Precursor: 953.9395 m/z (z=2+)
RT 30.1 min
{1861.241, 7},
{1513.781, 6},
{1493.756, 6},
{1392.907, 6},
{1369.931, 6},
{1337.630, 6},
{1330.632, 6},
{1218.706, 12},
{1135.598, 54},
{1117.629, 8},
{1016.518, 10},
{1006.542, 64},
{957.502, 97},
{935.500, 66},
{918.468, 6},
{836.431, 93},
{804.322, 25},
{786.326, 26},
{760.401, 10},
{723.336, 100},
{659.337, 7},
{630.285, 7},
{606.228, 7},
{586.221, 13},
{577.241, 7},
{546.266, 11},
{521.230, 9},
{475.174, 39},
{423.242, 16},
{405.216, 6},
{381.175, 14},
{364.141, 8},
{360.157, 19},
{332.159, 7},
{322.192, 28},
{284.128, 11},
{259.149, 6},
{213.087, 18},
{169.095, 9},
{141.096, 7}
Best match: PAPDFDEEAVLGQDFTR
Estimated confidence: 0.90
Elemental formula: C84H123N21O30 | Calculated mass: 1905.8745 Da | Precursor mass error: -5.3 ppm | Share of listed intensity explained: 56% | Cleavages seen: 8 of 16
Labelled peaks:
b2 169.095
int(PD) 213.087
int(APD) 284.128
int(PDF) 360.157
b4 381.175
y3 423.242
y4-NH3 521.230
y6 723.336
y7 836.431
y8-NH3 918.468
y8 935.500
y9 1006.542
y10 1135.598

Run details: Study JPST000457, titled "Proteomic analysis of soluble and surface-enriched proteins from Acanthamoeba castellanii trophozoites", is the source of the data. Sample details: organism: Acanthamoeba castellanii; material: trophozoite cells; method: SDS-PAGE gel bands, nanoESI LC-MS/MS. The peptides come from proteins digested with trypsin.